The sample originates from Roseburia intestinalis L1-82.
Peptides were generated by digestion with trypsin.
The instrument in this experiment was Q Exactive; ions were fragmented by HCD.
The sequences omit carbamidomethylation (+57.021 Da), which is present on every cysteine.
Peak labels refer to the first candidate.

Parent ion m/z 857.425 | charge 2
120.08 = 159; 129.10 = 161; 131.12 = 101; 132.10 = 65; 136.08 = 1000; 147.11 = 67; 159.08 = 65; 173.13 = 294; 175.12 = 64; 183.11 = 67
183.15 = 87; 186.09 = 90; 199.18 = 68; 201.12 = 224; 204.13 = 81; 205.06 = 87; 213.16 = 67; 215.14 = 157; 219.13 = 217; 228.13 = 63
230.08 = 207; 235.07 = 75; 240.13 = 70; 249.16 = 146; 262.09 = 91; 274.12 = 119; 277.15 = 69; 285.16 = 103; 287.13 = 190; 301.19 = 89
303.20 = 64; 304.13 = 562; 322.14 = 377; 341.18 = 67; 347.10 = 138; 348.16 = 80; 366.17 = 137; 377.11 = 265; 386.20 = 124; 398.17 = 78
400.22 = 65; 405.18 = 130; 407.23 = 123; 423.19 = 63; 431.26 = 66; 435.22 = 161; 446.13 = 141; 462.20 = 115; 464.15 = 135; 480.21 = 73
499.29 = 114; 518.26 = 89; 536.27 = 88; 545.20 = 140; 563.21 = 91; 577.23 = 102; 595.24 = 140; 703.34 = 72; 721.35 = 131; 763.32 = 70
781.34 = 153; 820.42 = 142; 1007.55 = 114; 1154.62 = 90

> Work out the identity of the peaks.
{"136.08": "Y immonium", "304.13": "b3-H2O", "322.14": "b3", "377.11": "internal DGGM[Oxidation]", "201.12": "y2-H2O", "219.13": "y2", "230.08": "internal DGG", "287.13": "internal TGQ", "435.22": "b4", "215.14": "internal IT", "781.34": "y8", "249.16": "internal YI-CO", "820.42": "b8", "595.24": "y6", "366.17": "y3", "721.35": "b7", "405.18": "y4-H2O", "386.20": "internal TGQV", "407.23": "a4", "462.20": "y5-H2O", "285.16": "internal GQV", "577.23": "y6-H2O", "262.09": "internal GGM[Oxidation]", "186.09": "internal GQ", "518.26": "b5-H2O", "536.27": "b5", "205.06": "internal GM[Oxidation]", "348.16": "y3-H2O", "235.07": "internal M[Oxidation]S", "480.21": "y5", "703.34": "b7-H2O", "763.32": "y8-H2O", "277.15": "internal YI", "213.16": "internal VI", "400.22": "internal ITGQ", "159.08": "b2", "132.10": "y1", "228.13": "internal QV", "423.19": "y4"}

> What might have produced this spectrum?
ASYITGQVISVDGGM[Oxidation]SI
ID confidence: almost certain

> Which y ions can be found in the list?
y1, y2, y3, y4, y5, y6 and y8.

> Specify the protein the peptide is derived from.
3-oxoacyl-[acyl-carrier-protein] reductase (fabG, C7G5L0), residues 230 to 246.

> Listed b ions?
b2, b3, b4, b5, b7 and b8.

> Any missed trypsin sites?
The peptide contains none.